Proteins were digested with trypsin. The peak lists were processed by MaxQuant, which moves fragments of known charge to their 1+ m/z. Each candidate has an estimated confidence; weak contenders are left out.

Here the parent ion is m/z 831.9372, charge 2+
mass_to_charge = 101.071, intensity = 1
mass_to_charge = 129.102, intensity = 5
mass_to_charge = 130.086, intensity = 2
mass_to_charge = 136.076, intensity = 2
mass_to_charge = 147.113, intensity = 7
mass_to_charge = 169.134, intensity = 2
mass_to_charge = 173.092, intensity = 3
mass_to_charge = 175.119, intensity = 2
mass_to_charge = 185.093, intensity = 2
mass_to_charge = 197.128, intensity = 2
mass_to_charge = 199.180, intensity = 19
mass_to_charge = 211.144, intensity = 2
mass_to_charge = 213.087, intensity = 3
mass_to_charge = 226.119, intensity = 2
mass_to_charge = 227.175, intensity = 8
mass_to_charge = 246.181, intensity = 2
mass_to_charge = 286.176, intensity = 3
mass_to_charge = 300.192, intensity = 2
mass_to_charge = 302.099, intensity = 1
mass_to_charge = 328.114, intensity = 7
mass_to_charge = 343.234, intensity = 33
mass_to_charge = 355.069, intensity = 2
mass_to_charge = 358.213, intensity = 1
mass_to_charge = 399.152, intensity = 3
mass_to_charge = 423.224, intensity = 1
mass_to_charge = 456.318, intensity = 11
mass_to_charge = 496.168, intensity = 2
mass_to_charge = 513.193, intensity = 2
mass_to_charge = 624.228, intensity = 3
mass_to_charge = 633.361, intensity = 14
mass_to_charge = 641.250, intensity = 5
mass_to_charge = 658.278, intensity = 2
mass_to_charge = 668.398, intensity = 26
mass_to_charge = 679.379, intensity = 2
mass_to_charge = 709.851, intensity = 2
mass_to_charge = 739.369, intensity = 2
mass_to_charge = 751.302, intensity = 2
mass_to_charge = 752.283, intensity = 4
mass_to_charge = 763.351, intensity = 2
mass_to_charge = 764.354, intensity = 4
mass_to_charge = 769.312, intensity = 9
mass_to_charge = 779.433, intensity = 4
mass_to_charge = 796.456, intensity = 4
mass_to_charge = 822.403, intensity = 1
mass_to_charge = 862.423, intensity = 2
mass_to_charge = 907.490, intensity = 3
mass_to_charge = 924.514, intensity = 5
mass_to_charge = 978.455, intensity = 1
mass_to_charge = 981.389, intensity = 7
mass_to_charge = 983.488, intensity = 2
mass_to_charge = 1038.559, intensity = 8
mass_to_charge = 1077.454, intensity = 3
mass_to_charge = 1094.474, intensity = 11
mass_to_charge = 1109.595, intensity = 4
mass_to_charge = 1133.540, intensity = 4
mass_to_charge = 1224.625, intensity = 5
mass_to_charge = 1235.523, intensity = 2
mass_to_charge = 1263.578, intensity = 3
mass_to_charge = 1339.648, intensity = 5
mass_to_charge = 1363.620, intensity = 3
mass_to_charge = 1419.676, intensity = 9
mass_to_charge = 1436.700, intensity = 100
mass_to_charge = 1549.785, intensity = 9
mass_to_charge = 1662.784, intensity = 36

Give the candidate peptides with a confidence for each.
1) ILPDDANQQPDIPVK: 99%

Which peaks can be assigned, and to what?
  101.071 imm(Q)
  129.102 y1-H2O
  130.086 y1-NH3
  147.113 y1
  169.134 int(PV-CO)
  185.093 int(PD-CO)
  197.128 int(PV)
  199.180 a2
  211.144 int(LP)
  213.087 int(PD)
  226.119 int(QP)
  227.175 b2
  246.181 y2
  302.099 int(DDA)
  328.114 int(PDD)
  343.234 y3
  399.152 int(PDDA)
  423.224 int(PDIP)
  456.318 y4
  513.193 int(PDDAN)
  641.250 int(PDDANQ)
  668.398 y6
  709.851 y13-H2O++
  779.433 y7-NH3
  796.456 y7
  907.490 y8-NH3
  924.514 y8
  978.455 b9-NH3
  1038.559 y9
  1109.595 y10
  1224.625 y11
  1339.648 y12
  1419.676 y13-NH3
  1436.700 y13
  1549.785 y14

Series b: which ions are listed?
b2.